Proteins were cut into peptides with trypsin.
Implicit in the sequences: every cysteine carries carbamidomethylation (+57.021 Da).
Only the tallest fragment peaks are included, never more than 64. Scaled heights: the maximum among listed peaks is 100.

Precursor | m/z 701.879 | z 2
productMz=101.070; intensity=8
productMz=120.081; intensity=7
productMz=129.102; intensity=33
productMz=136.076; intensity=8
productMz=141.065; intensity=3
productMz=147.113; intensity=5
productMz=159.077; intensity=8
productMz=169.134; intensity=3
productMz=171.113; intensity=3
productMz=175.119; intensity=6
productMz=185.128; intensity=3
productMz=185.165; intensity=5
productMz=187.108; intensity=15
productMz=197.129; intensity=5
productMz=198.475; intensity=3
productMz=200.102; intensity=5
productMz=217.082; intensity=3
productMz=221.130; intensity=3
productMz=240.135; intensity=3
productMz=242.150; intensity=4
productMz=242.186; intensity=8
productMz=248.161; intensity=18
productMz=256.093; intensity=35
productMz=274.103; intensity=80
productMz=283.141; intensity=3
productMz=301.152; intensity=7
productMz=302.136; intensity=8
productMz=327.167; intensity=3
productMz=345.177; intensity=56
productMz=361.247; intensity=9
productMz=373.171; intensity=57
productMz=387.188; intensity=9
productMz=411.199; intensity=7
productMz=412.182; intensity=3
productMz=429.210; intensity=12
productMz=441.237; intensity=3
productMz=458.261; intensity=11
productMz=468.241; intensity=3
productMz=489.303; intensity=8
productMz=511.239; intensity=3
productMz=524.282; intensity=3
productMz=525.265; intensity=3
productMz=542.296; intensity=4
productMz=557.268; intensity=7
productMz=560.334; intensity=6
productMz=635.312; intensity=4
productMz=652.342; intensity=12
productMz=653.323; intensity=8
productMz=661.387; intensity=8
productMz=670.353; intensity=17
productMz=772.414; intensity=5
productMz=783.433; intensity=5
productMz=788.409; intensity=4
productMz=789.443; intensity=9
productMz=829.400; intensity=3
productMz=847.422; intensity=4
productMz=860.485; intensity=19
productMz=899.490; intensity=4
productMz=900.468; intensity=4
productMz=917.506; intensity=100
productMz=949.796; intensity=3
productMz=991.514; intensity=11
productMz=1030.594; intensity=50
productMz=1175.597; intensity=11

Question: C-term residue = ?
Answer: T, threonine.

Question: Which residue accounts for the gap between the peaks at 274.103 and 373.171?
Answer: The residue mass of valine (V) is 99.068, which matches the gap of 99.068.

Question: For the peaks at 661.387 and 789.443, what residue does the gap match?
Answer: Difference 128.056, in line with glutamine (Q) (residue mass 128.059).

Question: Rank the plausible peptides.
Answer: ASDVIGAQTAQLKT
How sure: 99%
Other possibilities: none

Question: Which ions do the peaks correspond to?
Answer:
101.070 Q immonium
141.065 b2-H2O+
159.077 b2+
171.113 internal-IG
200.102 internal-AQ
242.150 internal-QL
242.186 internal-LK
248.161 y2+
256.093 b3-H2O+
274.103 b3+
283.141 internal-AQT-H2O
301.152 internal-AQT
302.136 internal-SDV
345.177 a4+
361.247 y3+
373.171 b4+
429.210 internal-QTAQ
468.241 b5-H2O+
489.303 y4+
525.265 b6-H2O+
560.334 y5+
661.387 y6+
772.414 y7-NH3+
789.443 y7+
860.485 y8+
899.490 y9-H2O+
917.506 y9+
1030.594 y10+

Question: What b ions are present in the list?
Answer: b2, b3 and b4.